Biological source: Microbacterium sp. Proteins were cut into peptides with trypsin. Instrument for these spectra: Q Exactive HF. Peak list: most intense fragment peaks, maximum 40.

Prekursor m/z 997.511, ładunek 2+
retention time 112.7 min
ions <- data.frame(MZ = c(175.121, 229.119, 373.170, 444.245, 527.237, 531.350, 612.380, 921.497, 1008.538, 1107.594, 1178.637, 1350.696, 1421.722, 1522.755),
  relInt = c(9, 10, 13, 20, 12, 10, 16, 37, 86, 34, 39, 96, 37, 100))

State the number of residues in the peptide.
Its length is 21 residues.

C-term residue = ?
K, that is, lysine.

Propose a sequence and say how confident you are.
* LDSGVTAGDAVSGAFDSLLAK 0.99

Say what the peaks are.
531.35 (y5); 921.50 (y9); 1008.54 (y10); 1107.59 (y11); 1178.64 (y12); 1350.70 (y14); 1421.72 (y15); 1522.76 (y16); 229.12 (b2); 373.17 (b4)

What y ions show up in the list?
y5, y9, y10, y11, y12, y14, y15 and y16.

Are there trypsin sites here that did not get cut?
Zero missed sites.